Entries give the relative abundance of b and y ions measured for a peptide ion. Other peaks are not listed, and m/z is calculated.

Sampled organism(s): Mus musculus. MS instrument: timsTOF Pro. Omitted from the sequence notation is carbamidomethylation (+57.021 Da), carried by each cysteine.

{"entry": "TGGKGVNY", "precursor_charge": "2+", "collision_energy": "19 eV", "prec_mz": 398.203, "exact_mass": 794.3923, "mz_array": [296.124, 344.193, 401.214, 500.283, 614.326, 637.330, 694.352], "intensity_array": [71, 42, 76, 49, 77, 100, 72], "annotation": ["y2", "b4", "b5", "b6", "b7", "y6", "y7"]}

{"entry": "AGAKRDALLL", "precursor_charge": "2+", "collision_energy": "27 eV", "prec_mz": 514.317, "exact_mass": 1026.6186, "mz_array": [328.198, 484.299, 599.326, 670.363, 700.435, 783.447, 828.530, 896.531], "intensity_array": [100, 77, 42, 53, 68, 84, 54, 59], "annotation": ["b4", "b5", "b6", "b7", "y6", "b8", "y7", "b9"]}

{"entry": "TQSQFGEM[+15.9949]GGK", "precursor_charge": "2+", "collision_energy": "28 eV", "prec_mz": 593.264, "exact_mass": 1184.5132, "mz_array": [317.146, 445.204, 537.234, 592.273, 594.255, 741.324, 869.382, 925.372, 956.414], "intensity_array": [44, 42, 41, 15, 67, 52, 43, 62, 100], "annotation": ["b3", "b4", "y5", "b5", "y6", "y7", "y8", "b8", "y9"]}

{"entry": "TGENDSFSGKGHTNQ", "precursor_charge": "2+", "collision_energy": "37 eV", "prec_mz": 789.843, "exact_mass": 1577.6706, "mz_array": [362.167, 402.162, 517.189, 556.247, 604.221, 684.342, 741.364, 751.289, 828.396, 838.321, 975.464, 1023.438, 1062.496], "intensity_array": [23, 26, 53, 100, 45, 66, 37, 80, 27, 15, 33, 42, 10], "annotation": ["y3", "b4", "b5", "y5", "b6", "y6", "y7", "b7", "y8", "b8", "y9", "b10", "y10"]}

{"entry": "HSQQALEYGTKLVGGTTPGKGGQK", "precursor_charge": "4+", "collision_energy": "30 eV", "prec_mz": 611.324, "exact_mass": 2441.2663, "mz_array": [336.195, 353.157, 386.719, 389.214, 397.693, 479.225, 481.215, 507.736, 543.799, 552.253, 574.331, 664.388, 665.337, 671.383, 678.849, 714.912, 728.383, 743.423, 772.431, 785.405, 794.379, 824.954, 835.928, 873.479, 886.452, 889.476, 946.018, 957.442, 963.489, 987.522, 1014.464, 1086.590], "intensity_array": [94, 49, 83, 37, 72, 40, 80, 45, 78, 59, 75, 23, 74, 82, 68, 66, 50, 44, 9, 47, 28, 54, 100, 7, 52, 59, 32, 49, 49, 50, 34, 16], "annotation": ["y7 2+", "b3", "y8 2+", "y4", "b7 2+", "b8 2+", "b4", "b9 2+", "y12 2+", "b5", "y6", "y14 2+", "b6", "y7", "b12 2+", "y15 2+", "b13 2+", "y16 2+", "y8", "b15 2+", "b7", "y17 2+", "b16 2+", "y9", "b17 2+", "y18 2+", "y19 2+", "b8", "b19 2+", "y11", "b9", "y12"]}